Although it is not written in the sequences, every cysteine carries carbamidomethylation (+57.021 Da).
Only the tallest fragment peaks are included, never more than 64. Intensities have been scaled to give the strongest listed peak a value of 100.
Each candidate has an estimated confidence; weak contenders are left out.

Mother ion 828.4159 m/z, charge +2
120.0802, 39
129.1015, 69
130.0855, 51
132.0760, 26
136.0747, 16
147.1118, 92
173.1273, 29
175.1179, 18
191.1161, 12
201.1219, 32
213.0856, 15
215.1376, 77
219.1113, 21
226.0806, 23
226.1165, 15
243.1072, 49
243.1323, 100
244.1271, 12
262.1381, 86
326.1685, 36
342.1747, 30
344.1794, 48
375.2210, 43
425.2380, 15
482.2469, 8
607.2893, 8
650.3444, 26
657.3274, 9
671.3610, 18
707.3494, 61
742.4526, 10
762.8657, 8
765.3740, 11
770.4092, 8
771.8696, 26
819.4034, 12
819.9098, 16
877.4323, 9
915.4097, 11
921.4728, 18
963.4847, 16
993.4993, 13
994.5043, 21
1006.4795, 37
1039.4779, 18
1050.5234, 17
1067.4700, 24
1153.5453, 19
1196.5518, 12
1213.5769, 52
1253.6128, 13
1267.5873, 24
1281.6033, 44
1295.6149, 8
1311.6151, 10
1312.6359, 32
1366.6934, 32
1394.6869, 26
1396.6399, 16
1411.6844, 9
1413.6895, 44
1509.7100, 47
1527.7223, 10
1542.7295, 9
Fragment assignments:
* 147.1118 = y1
* 262.1381 = y2
* 375.2210 = y3
* 650.3444 = y5
* 765.3740 = y6
* 921.4728 = y7
* 1050.5234 = y8
* 1213.5769 = y9
* 607.2893 = y9(2+)
* 1312.6359 = y10
* 1413.6895 = y11
* 707.3494 = y11(2+)
* 1542.7295 = y12
* 771.8696 = y12(2+)
* 243.1323 = b2
* 344.1794 = b3
* 1006.4795 = b8
* 1153.5453 = b9
* 1281.6033 = b10
* 1394.6869 = b11
* 1509.7100 = b12
* 129.1015 = y1-H2O
* 130.0855 = y1-NH3
* 244.1271 = y2-H2O
* 1196.5518 = y9-NH3
* 1295.6149 = y10-NH3
* 762.8657 = y12-H2O(2+)
* 326.1685 = b3-H2O
* 425.2380 = b4-H2O
* 215.1376 = a2
* 1253.6128 = a10
* 1366.6934 = a11
* 819.4034 = precursor-H2O(2+)
* 173.1273 = int(TV-CO)
* 201.1219 = int(TV)
* 120.0802 = Imm-F
* 136.0747 = Imm-Y
* 819.9098 = precursor-H2O(2+) iso1
Proposed peptides:
1. IETVYERDFQLDK [99%]
Calculated mass: 1654.8203 Da | Protein match: Envoplakin-like (LOC115575925, A0A671TZM8) | Observed mass: 1654.817 Da | Order not fixed by the main ion series: none

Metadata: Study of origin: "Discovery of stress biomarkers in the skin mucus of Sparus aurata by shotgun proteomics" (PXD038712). Material from Sparus aurata was analysed. Sample details: material: skin mucus; treatment: hypoxia. The digest was prepared with trypsin. Acquired on Q Exactive.